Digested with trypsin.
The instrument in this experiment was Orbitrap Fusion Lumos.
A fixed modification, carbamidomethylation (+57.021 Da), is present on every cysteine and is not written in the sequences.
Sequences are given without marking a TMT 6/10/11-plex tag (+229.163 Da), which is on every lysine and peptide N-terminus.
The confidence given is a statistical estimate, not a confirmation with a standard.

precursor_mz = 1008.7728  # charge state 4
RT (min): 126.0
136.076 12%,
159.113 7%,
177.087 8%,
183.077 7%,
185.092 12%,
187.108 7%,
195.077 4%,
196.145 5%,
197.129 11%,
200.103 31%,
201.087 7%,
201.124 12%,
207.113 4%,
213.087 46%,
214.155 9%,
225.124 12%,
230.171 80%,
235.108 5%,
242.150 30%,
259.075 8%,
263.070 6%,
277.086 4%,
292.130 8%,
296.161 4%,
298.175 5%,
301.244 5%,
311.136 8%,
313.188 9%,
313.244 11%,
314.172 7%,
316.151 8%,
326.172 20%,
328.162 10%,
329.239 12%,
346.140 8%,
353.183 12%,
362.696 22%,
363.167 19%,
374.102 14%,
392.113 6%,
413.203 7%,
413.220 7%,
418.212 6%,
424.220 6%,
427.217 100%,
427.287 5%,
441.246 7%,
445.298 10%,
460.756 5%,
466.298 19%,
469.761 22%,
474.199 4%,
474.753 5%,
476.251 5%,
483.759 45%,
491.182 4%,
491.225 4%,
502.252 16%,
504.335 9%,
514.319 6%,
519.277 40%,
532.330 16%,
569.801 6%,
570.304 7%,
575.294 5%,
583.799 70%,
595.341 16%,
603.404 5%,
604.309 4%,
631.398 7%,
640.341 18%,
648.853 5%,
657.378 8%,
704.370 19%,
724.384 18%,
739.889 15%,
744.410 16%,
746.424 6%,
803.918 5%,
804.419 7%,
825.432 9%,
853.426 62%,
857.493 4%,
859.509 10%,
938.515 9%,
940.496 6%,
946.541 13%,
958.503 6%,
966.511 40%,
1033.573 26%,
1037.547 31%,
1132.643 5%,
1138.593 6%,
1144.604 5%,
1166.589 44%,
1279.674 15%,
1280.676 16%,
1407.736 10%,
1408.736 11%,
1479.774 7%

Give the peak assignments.
177.087	y2+ +SA
502.252	y5+ +PDL
859.509	y6+ +K
946.541	y7+ +S
1033.573	y8+ +S
1132.643	y9+ +V
329.239	b1+ +V
466.298	b2+ +H
595.341	b3+ +E
298.175	b3++
724.384	b4+ +E
362.696	b4++
853.426	b5+ +E
427.217	b5++
966.511	b6+ +I
483.759	b6++
1037.547	b7+ +A
519.277	b7++
1166.589	b8+ +E
583.799	b8++
1279.674	b9+ +L
640.341	b9++
1407.736	b10+ +Q
704.370	b10++
739.889	b11++ +A
803.918	b12++ +Q
418.212	b5-H2O++
474.753	b6-H2O++
301.244	a1+
825.432	a5+
938.515	a6+
1138.593	a8+
159.113	int(SV-CO)
183.077	int(AE-H2O)
185.092	int(PD-CO)
187.108	int(SV)
200.103	int(QA)
201.087	int(AE)
201.124	int(IS)
207.113	int(YA-CO)
213.087	int(PD)
214.155	int(LQ-CO)
235.108	int(YA)
242.150	int(LQ)
259.075	int(EM(+15.99)-H2O)
263.070	int(M(+15.99)D)
277.086	int(EM(+15.99))
292.130	int(QY)
296.161	int(EIA-H2O)
313.188	int(LQA)
314.172	int(EIA)
316.151	int(SVE)
326.172	int(PDL)
328.162	int(QAQ)
363.167	int(QYA)
374.102	int(EM(+15.99)D-H2O)
392.113	int(EM(+15.99)D)
413.203	int(PDLS)
427.287	int(SK-H2O)
441.246	int(LQAQ)
445.298	int(SK)
476.251	int(IQYA)
491.182	int(VEM(+15.99)D)
491.225	int(QYAQ)
514.319	int(SSK-H2O)
532.330	int(SSK)
631.398	int(VSSK)
657.378	int(SKPD)
136.076	imm(Y)
230.171	cleaved tag
804.419	b12++ isotope
1280.676	b9+ isotope
1408.736	b10+ isotope

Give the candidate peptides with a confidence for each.
VHEEEIAELQAQIQYAQISVEM(+15.99)DVSSKPDLSA (0.99)